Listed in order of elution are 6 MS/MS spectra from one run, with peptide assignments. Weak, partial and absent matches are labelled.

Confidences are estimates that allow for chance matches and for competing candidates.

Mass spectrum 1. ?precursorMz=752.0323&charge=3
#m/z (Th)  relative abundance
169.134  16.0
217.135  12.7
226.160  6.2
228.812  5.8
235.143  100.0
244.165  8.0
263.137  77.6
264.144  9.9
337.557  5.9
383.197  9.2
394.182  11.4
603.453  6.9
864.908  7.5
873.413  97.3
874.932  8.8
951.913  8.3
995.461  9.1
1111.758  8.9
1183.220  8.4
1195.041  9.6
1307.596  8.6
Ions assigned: a2 at 235.14, y14++ at 873.41, b2 at 263.14, b3 at 394.18, y16++ at 995.46, y14-NH3++ at 864.91
Best candidate: YVMLPVADQEKC(cam)ELHYEK picked at isotope +2 (prob. 0.60); or something unlisted (prob. 0.40)

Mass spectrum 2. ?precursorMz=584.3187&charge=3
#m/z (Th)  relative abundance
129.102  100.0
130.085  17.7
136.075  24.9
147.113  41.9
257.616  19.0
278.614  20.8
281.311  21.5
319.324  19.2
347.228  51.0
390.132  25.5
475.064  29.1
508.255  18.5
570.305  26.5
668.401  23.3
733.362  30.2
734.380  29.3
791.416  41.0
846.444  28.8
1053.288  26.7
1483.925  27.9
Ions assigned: y1-H2O at 129.10, y3 at 347.23, y1 at 147.11, y7 at 791.42, b6 at 733.36, b7 at 846.44, b5 at 570.31, immonium Y at 136.08, y1-NH3 at 130.09
Best candidate: IFTHAYLLDTEVSIK picked at isotope +1 (prob. 0.90)
Backbone bonds with an ion: 6 of 14 | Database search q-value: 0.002 | Protein match: Aldehyde dehydrogenase, cytosolic 1 (Aldh1a7, P13601) | Residues: 114-128 | Residues the ladder does not order: I1-A5, D9-V12, S13-I14

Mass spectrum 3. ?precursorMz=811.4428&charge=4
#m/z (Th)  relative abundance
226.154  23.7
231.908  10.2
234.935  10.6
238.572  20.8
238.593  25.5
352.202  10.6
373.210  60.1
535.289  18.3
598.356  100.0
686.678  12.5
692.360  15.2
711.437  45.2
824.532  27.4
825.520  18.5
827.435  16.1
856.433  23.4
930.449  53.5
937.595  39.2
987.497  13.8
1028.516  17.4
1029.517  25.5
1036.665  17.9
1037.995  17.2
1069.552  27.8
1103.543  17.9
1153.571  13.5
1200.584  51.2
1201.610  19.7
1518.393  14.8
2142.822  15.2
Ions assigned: y5 at 598.36, y3 at 373.21, b17++ at 930.45, b11 at 1200.58, y6 at 711.44, y8 at 937.60, b10 at 1069.55, y7 at 824.53, internal-PK at 226.15, b10++ at 535.29, y9 at 1036.67, b19-H2O++ at 1028.52, b8 at 827.44
Best candidate: RVGEGTQVLEMPFKGDDITMVLILPKPEK picked at isotope +2 (prob. 0.90)
Backbone bonds with an ion: 10 of 28 | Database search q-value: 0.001 | Residues the ladder does not order: R1-V8, L9-E10, P12-D17, I18-M20, P25-K26, P27-K29

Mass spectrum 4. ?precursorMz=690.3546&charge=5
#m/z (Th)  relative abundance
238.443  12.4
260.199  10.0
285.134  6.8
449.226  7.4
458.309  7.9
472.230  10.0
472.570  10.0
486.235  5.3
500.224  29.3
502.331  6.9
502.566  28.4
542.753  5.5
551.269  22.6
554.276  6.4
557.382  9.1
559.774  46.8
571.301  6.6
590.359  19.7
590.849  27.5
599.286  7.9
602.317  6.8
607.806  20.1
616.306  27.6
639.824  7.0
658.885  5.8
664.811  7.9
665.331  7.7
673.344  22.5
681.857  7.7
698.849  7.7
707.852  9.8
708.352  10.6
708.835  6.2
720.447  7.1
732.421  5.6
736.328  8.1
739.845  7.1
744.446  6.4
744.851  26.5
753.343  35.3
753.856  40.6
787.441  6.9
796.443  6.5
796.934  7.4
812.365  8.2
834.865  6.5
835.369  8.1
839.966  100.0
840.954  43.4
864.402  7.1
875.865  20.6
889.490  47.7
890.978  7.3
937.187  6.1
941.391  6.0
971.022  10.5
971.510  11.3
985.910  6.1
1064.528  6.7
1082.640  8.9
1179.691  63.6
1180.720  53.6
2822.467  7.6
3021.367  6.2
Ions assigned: y14++ at 839.97, y10 at 1179.69, y15++ at 889.49, b10++ at 559.77, b13++ at 753.34, internal-SQFH at 500.22, b13+++ at 502.57, b11++ at 616.31, b13-NH3++ at 744.85, b10-NH3++ at 551.27, b12++ at 673.34, b11-NH3++ at 607.81, y10++ at 590.36, y16++ at 971.02, y2 at 260.20, y9 at 1082.64, b12-NH3++ at 664.81, b12+++ at 449.23, y4 at 502.33, y13-H2O++ at 787.44, internal-FH at 285.13, y13++ at 796.44, y6 at 744.45, y11++ at 658.89, y12++ at 732.42, b9++ at 486.24
Best candidate: HPPENGKPNFLNC(cam)YVSQFHPPQIEIELLK picked at isotope +2 (prob. 0.99)
Backbone bonds with an ion: 15 of 28 | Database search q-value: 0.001 | Protein match: Beta-2-microglobulin (B2m, P07151) | Residues: 33-61 | Residues the ladder does not order: H1-N9, P21-I23, E24-I25, E26-L27, L28-K29

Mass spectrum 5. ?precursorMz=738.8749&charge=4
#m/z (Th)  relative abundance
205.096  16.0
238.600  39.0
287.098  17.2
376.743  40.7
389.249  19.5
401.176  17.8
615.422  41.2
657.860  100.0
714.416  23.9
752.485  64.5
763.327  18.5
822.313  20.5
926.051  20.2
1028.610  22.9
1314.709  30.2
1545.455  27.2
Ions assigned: y11++ at 657.86, y6 at 752.49, y5 at 615.42, y6++ at 376.74, y11 at 1314.71, y12++ at 714.42, y8 at 1028.61, y3 at 389.25, internal-GND at 287.10, b2 at 205.10
Best candidate: GFGSLNDKGEGEFWLGNDYLHLLTLR picked at isotope +1 (prob. 0.85); or something unlisted (prob. 0.15)
Backbone bonds with an ion: 7 of 25 | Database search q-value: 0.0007 | Protein match: Fibrinogen alpha chain (Fga, P06399) | Residues: 611-636 | Residues the ladder does not order: G1-F2, G3-W14, G16-D18, Y19-L20, T24-R26

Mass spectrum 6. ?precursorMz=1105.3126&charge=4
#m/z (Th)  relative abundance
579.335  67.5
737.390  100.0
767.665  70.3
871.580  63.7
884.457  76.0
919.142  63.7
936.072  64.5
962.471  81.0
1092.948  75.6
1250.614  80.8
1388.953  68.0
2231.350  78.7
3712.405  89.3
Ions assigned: y7 at 737.39, b21++ at 1250.61, y8 at 884.46, y5 at 579.34
Best candidate: GLQVALEEFHRHPPVQWAFQEIGVDSADDLFFSAGTFVR picked at isotope +2 (prob. 0.55); or something unlisted (prob. 0.45)

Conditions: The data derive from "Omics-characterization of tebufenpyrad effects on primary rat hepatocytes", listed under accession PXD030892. Sample organism: Rattus norvegicus. The sample: treatment: vehicle (DMSO); dose: 0 µM (1% DMSO); time: 24 h. The peptides come from proteins digested with trypsin. Recorded on Q Exactive.